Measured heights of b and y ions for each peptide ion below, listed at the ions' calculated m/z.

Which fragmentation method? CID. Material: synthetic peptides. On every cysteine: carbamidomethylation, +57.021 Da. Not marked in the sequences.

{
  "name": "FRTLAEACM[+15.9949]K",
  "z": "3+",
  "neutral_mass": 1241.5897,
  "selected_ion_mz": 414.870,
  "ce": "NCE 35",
  "mz_values": [147.11, 152.59, 203.12, 227.59, 259.66, 263.11, 294.15, 295.18, 304.18, 327.63, 359.70, 363.15, 395.22, 405.22, 419.69, 454.18, 470.22, 475.23, 518.31, 525.22, 548.27, 548.75, 589.35, 654.26, 718.39, 725.30, 789.43],
  "intensity_values": [0.03, 0.01, 0.01, 0.04, 0.06, 0.36, 0.07, 0.66, 0.03, 0.26, 1.00, 0.26, 0.62, 0.27, 0.01, 0.59, 0.04, 0.04, 0.32, 0.96, 0.05, 0.05, 0.56, 0.49, 0.21, 0.05, 0.03],
  "assignment": ["y1", "b2²⁺", "b3²⁺", "y3²⁺", "b4²⁺", "y4²⁺", "y2", "b5²⁺", "b2", "y5²⁺", "b6²⁺", "y6²⁺", "b7²⁺", "b3", "y7²⁺", "y3", "y8²⁺", "b8²⁺", "b4", "y4", "y9²⁺", "b9²⁺", "b5", "y5", "b6", "y6", "b7"]
}

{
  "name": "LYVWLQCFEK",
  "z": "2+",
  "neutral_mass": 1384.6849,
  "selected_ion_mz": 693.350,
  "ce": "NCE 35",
  "mz_values": [276.16, 277.15, 376.22, 423.22, 505.74, 555.28, 562.30, 583.25, 636.81, 675.39, 711.31, 803.45, 824.40, 963.48, 1010.48, 1109.54, 1110.54, 1239.59, 1272.61],
  "intensity_values": [0.03, 0.40, 0.21, 0.07, 0.03, 0.35, 0.18, 0.27, 0.02, 0.30, 0.44, 0.15, 0.44, 0.05, 1.00, 0.64, 0.19, 0.15, 0.02],
  "assignment": ["y2", "b2", "b3", "y3", "y7²⁺", "y8²⁺", "b4", "y4", "y9²⁺", "b5", "y5", "b6", "y6", "b7", "y7", "y8", "b8", "b9", "y9"]
}

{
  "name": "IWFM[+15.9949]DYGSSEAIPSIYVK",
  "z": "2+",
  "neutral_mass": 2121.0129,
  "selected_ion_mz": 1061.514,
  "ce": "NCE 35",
  "mz_values": [300.17, 409.24, 447.24, 522.33, 594.27, 597.32, 609.36, 625.83, 706.41, 707.37, 709.30, 819.50, 838.40, 872.36, 890.53, 911.93, 929.39, 1004.97, 1016.42, 1019.58, 1103.45, 1106.61, 1193.64, 1232.49, 1250.66, 1303.53, 1413.73, 1416.61, 1513.67, 1528.75, 1600.70, 1675.79, 1713.78, 1822.86, 1876.85, 1975.91],
  "intensity_values": [0.01, 0.06, 0.01, 0.01, 0.01, 0.01, 0.01, 0.01, 1.00, 0.17, 0.02, 0.10, 0.03, 0.05, 0.07, 0.07, 0.03, 0.02, 0.03, 0.07, 0.02, 0.06, 0.03, 0.04, 0.13, 0.12, 0.06, 0.57, 0.01, 0.04, 0.01, 0.03, 0.07, 0.02, 0.01, 0.02],
  "assignment": ["b2", "y3", "b3", "y4", "b4", "y11²⁺", "y5", "y12²⁺", "y6", "y13²⁺", "b5", "y7", "y15²⁺", "b6", "y8", "y16²⁺", "b7", "y17²⁺", "b8", "y9", "b9", "y10", "y11", "b10", "y12", "b11", "y13", "b12", "b13", "y14", "b14", "y15", "b15", "y16", "b16", "b17"]
}